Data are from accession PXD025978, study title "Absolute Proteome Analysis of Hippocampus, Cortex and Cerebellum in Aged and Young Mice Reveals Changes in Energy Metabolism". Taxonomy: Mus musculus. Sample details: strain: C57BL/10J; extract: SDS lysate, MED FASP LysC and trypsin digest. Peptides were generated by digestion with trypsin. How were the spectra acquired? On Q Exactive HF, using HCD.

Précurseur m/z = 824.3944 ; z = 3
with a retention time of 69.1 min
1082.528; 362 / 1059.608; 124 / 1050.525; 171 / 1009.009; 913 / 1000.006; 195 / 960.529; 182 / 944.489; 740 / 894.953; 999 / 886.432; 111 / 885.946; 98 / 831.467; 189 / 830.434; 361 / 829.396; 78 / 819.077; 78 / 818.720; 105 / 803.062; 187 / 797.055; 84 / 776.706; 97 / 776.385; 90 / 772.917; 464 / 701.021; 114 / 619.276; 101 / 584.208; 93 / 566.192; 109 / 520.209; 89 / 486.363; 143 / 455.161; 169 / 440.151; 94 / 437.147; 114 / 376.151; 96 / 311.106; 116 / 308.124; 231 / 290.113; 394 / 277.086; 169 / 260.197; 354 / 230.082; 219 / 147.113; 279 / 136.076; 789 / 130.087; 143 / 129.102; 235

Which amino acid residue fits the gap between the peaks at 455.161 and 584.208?
Spacing 129.047 -> glutamate (E), residue mass 129.043.

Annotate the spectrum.
y1 +K (147.113), y2 +L (260.197), y4 +LI (486.363), y8 (960.529), y13 2+ (772.917), y14 2+ +D (830.434), y15 2+ +E (894.953), y16 2+ +V (944.489), y17 2+ +E (1009.009), y18 2+ +M[+15.9949] (1082.528), b3 +GSY (308.124), b4 +M[+15.9949] (455.161), b5 +E (584.208), y1-H2O (129.102), y1-NH3 (130.087), y15-H2O 2+ (885.946), y15-NH3 2+ (886.432), y17-H2O 2+ (1000.006), y18-CH4SO 2+ (1050.525), b3-H2O (290.113), b4-H2O (437.147), b5-H2O (566.192), b6-CH4SO (619.276), precursor-CH4SO 3+ (803.062), precursor-NH3 3+ (818.720), int. M[+15.9949]E (277.086), int. YM[+15.9949] (311.106), int. M[+15.9949]EV (376.151), int. YM[+15.9949]E (440.151), Imm-Y (136.076)

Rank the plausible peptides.
GSYM[+15.9949]EVEDNRSQVETEDLILK (99%)

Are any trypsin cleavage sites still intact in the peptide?
missed=1; after R10.

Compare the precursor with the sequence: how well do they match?
The m/z should be 824.3917 in theory, so the error is +3.2 ppm.

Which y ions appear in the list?
y1, y2, y4, y8, y13, y14, y15, y16, y17 and y18.